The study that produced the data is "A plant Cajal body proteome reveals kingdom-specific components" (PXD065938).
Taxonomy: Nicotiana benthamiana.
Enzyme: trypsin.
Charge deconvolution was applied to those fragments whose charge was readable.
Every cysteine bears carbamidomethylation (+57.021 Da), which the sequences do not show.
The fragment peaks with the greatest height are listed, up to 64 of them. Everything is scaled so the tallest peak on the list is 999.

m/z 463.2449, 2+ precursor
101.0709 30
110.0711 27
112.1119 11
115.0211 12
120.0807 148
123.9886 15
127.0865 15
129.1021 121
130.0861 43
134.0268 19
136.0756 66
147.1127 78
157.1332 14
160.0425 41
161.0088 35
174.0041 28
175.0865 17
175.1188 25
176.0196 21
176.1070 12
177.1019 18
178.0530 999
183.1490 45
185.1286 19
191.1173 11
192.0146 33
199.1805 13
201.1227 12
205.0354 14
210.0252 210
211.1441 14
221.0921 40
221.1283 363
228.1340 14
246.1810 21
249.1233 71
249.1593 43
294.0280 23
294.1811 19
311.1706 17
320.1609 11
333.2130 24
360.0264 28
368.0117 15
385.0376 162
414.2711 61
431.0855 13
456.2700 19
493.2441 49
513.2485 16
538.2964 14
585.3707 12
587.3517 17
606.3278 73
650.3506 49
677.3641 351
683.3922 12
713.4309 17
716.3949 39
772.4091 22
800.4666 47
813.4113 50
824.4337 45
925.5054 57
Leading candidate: TFALCSVK (confidence 0.65) or TFAICSVK (confidence 0.35)
Ions assigned under the best match: 221.1283 a2, 677.3641 y6, 120.0807 imm. F, 129.1021 y1-H2O, 147.1127 y1, 606.3278 y5, 249.1233 b2, 493.2441 y4, 824.4337 y7, 130.0861 y1-NH3, 333.2130 y3, 246.1810 y2, 320.1609 b3